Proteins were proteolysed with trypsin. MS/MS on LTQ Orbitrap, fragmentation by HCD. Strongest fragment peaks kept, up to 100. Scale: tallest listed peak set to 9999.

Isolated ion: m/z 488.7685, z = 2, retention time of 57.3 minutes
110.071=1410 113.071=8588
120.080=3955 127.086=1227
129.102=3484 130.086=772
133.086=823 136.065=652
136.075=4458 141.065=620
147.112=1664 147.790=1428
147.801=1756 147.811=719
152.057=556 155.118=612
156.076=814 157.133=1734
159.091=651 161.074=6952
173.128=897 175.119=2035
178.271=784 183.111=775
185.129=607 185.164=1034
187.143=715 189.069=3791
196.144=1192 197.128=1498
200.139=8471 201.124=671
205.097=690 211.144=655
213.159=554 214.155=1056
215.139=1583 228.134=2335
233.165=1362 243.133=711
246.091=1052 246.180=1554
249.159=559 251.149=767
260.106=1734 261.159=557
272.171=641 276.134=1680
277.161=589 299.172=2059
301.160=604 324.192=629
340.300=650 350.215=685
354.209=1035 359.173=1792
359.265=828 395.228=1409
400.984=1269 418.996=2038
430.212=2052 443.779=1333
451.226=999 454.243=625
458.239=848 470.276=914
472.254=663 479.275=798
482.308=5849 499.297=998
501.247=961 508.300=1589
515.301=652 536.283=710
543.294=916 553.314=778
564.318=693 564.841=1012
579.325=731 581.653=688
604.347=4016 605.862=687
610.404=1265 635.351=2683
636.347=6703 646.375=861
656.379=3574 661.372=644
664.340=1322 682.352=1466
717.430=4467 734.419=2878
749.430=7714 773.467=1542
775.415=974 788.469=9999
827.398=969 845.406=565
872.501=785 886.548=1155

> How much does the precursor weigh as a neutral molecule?
From (m/z − 1.00728) × 2 we get 975.522 Da.

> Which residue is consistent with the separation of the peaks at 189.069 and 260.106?
gap=71.037; residue=alanine (A); residue mass=71.037

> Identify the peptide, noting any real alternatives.
  GMALNMIVK | firm

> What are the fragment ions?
{"y1-H2O": 129.102, "y1-NH3": 130.086, "y1": 147.112, "a2": 161.074, "b2": 189.069, "y2": 246.180, "b3": 260.106, "internal ALN": 299.172, "internal LNM": 359.173, "y3": 359.265, "internal MALN": 430.212, "internal NMIV": 458.239, "internal LNMI": 472.254, "y5": 604.347, "y6": 717.430, "y7": 788.469}